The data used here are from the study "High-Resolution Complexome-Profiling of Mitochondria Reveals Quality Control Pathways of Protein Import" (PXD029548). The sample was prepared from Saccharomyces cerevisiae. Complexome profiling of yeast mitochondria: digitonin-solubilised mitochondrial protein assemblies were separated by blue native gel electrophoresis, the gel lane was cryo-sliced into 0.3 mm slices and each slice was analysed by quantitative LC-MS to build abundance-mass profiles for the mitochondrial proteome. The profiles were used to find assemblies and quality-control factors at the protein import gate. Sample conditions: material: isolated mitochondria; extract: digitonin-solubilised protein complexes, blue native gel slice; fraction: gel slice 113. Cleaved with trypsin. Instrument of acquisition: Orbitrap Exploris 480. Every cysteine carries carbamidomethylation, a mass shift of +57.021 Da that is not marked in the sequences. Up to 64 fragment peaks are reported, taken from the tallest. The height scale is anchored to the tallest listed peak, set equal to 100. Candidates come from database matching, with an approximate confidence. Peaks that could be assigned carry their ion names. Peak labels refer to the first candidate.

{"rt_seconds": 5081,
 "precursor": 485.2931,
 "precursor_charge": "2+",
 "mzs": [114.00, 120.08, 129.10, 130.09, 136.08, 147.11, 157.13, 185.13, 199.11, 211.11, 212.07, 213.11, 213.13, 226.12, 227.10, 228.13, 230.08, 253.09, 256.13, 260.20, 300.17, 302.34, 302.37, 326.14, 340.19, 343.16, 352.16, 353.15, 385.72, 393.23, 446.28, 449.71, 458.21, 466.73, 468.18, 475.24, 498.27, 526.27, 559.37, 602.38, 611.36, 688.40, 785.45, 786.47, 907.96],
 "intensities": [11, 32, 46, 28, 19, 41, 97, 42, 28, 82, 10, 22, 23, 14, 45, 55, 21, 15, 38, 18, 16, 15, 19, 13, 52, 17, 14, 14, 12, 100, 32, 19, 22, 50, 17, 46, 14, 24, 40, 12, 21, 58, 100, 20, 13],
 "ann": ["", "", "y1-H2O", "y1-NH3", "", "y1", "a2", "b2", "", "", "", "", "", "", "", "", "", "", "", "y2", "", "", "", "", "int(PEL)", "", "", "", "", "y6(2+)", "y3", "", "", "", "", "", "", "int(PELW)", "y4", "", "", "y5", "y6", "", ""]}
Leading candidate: IAPELWLK (confidence 0.99)
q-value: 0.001 | Protein match: Lysine--tRNA ligase, mitochondrial (MSK1, P32048) | Measured neutral mass: 968.572 Da